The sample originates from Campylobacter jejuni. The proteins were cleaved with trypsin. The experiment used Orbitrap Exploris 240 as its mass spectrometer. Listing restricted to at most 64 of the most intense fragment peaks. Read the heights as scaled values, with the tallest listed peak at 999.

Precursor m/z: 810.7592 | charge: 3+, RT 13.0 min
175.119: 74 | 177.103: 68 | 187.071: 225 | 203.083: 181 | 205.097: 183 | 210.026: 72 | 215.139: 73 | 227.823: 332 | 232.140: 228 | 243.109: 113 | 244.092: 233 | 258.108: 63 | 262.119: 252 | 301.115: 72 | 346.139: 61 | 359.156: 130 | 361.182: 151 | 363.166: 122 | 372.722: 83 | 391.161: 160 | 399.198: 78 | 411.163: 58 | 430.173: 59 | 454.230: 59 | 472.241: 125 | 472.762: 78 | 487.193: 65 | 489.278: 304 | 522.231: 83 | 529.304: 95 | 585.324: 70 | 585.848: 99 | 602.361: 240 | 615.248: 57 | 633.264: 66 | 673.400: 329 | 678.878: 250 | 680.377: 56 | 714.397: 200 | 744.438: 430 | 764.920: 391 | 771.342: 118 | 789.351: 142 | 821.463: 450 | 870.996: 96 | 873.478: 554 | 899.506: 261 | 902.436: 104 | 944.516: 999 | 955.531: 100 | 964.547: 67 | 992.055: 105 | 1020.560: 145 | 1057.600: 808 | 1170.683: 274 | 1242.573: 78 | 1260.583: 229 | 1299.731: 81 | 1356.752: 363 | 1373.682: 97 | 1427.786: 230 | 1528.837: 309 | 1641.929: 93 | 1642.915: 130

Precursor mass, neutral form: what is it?
2429.256 Da, where the mass equals 3 times (m/z − 1.00728).

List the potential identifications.
FGGEGGQGVITAGEILAEAAIKEGR
Conf.: 99%

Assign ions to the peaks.
y9+ = 944.516; y10+ = 1057.600; y8+ = 873.478; y16++ = 821.463; y7+ = 744.438; y15++ = 764.920; y13+ = 1356.752; y6+ = 673.400; y15+ = 1528.837; y4+ = 489.278; y11+ = 1170.683; y18++ = 899.506; b3+ = 262.119; y13++ = 678.878; y5+ = 602.361; internal GGE = 244.092; y14+ = 1427.786; b14+ = 1260.583; y2+ = 232.140; internal GE = 187.071; y14++ = 714.397; b2+ = 205.097; b4+ = 391.161; y3+ = 361.182; y21++ = 1020.560; b9+ = 789.351; internal TAGE = 359.156; a4+ = 363.166; b9-H2O+ = 771.342; internal GGQ = 243.109; y20++ = 992.055; b10+ = 902.436; y11++ = 585.848; b15+ = 1373.682; y17++ = 870.996; y10++ = 529.304; y16+ = 1641.929; y7++ = 372.722; y12+ = 1299.731; y9++ = 472.762; b14-H2O+ = 1242.573; y1+ = 175.119; internal IT = 215.139; internal GGEG = 301.115; a2+ = 177.103; b7+ = 633.264; b6-H2O+ = 487.193; internal AGE = 258.108; b5-H2O+ = 430.173; b7-H2O+ = 615.248

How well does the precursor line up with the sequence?
From the calculated m/z, 810.7590, an error of +0.3 ppm follows.

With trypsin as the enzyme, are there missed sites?
1; cleavage was missed after K22.